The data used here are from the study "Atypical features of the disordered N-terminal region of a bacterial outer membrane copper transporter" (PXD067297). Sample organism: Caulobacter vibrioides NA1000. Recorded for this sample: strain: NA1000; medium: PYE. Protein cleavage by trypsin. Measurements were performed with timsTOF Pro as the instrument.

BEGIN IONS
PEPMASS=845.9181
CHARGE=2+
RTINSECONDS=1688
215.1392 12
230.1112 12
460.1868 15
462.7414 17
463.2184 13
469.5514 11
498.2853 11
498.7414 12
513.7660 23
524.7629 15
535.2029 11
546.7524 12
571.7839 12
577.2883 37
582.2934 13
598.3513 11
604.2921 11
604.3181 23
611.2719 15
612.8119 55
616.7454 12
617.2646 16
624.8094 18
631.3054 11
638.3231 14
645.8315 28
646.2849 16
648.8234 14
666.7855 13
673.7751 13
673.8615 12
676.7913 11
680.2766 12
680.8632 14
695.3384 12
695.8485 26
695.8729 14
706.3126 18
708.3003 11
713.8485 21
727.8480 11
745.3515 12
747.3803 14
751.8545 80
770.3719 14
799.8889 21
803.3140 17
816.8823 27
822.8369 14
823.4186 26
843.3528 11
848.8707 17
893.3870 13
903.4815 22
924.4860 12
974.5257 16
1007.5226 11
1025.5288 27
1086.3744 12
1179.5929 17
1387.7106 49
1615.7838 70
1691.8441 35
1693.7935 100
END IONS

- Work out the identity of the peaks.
  b2 215.1392; b7 823.4186; b8 924.4860; b8^2 462.7414; b9 1025.5288; b10^2 577.2883; b11^2 612.8119; b12 1387.7106; b13^2 751.8545; b14 1615.7838; b9-18 1007.5226; b11-17^2 604.2921; b14-17^2 799.8889; internal-AYDL 463.2184

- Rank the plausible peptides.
  LTRPEPETTQAYDLG
Est. probability: 99%
Not ruled out: -